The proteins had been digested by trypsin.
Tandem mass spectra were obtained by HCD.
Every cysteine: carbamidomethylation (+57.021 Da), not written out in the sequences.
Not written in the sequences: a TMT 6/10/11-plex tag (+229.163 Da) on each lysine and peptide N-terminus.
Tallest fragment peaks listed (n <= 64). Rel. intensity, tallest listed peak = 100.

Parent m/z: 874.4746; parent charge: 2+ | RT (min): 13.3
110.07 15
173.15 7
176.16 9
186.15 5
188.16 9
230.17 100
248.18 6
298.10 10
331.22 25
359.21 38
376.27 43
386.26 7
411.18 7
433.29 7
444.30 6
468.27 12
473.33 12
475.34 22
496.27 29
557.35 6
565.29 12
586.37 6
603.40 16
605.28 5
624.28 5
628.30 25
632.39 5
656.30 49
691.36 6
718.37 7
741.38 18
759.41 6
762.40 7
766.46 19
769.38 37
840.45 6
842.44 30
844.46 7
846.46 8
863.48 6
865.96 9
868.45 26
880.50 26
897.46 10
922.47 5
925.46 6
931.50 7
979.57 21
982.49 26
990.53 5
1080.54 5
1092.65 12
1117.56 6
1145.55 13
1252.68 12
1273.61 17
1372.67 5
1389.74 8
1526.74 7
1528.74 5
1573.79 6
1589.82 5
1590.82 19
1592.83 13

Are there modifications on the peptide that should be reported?
None.

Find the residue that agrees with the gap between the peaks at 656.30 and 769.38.
Between the peaks lies a gap of 113.08, matching leucine or isoleucine (L/I), for which the residue mass is 113.08.

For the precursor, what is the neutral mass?
Applying (m/z − 1.00728) × 2 yields 1746.935 Da.

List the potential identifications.
- EHCIVNYQVK (prob. 99%)

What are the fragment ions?
376.27 y(1) +K, 475.34 y(2) +V, 603.40 y(3) +Q, 766.46 y(4) +Y, 880.50 y(5) +N, 979.57 y(6) +V, 1092.65 y(7) +I, 1252.68 y(8) +C, 1389.74 y(9) +H, 359.21 b(1) +E, 496.27 b(2) +H, 656.30 b(3) +C, 769.38 b(4) +I, 868.45 b(5) +V, 982.49 b(6) +N, 1145.55 b(7) +Y, 1273.61 b(8) +Q, 1372.67 b(9) +V, 586.37 y(3)-17, 863.48 y(5)-17, 331.22 a(1), 468.27 a(2), 628.30 a(3), 741.38 a(4), 840.45 a(5), 1117.56 a(7), 865.96 precursor-17^2+, 298.10 int HC, 411.18 int HCI, 110.07 imm(H), 230.17 whole tag